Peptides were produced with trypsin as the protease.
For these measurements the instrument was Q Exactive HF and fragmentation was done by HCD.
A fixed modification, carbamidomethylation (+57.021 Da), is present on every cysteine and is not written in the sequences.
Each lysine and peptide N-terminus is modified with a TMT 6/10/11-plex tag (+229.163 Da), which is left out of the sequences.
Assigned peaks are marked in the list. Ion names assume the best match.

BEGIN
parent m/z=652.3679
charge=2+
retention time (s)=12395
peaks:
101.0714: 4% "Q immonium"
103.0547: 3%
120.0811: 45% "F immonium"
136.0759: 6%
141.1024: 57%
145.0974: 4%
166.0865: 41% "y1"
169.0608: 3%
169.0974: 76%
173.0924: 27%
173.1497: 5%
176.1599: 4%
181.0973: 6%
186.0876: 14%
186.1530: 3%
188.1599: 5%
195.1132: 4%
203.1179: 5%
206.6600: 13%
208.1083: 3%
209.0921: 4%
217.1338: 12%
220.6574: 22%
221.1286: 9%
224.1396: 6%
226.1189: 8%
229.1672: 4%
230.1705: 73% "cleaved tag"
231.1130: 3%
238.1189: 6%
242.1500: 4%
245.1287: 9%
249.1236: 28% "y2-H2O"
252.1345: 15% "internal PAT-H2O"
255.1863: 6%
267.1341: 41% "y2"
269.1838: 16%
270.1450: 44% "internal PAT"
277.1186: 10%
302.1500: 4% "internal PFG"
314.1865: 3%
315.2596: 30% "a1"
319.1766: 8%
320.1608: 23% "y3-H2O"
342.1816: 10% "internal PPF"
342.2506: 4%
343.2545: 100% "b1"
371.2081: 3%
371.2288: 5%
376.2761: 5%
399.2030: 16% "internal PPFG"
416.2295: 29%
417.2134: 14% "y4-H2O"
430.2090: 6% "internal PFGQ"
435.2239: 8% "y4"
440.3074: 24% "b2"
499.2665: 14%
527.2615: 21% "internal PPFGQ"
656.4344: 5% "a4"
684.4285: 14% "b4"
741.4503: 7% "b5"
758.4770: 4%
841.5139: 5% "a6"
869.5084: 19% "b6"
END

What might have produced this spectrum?
#1 LPPFGQPATF [very strong]